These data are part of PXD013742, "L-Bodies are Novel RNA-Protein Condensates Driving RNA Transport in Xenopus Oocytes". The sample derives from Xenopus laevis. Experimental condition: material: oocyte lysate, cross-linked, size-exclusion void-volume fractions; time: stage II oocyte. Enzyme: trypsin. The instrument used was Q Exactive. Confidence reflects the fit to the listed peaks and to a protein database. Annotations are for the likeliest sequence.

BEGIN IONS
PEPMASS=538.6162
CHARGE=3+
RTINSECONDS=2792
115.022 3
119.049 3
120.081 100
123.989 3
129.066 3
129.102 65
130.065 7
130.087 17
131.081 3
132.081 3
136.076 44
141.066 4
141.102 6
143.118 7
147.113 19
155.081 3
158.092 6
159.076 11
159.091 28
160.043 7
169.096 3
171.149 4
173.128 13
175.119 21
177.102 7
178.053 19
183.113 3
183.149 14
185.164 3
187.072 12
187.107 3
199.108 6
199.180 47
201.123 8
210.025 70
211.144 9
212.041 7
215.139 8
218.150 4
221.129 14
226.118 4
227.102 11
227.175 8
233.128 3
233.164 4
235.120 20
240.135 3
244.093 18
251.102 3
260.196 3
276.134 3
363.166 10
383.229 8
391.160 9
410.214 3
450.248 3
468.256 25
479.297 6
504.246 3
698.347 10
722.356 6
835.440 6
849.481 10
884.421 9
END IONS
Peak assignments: 147.11: y1 +K; 468.26: y4 +PHS; 698.35: y6 +TE; 884.42: y7 +W; 227.18: b2 +LI; 129.10: y1-H2O; 130.09: y1-NH3; 177.10: y3-H2O^2; 450.25: y4-H2O; 226.12: y4-NH3^2; 199.18: a2; 244.09: internal-DAG; 276.13: internal-AGF; 391.16: internal-DAGF; 120.08: F immonium; 159.09: W immonium
Candidate: LIDAGFIWTEPHSK - 0.90
PTMs: none | Formula: C76H112N18O21 | Precursor error: +1.1 ppm | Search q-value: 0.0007 | Protein match: 60S ribosomal export protein NMD3 (nmd3, Q6GNS3) | Position in protein: 95-108 | Species: Xenopus laevis | Precursor neutral mass: 1612.827 Da | Stretches of unproven order: D3-I7, T9-E10, P11-S13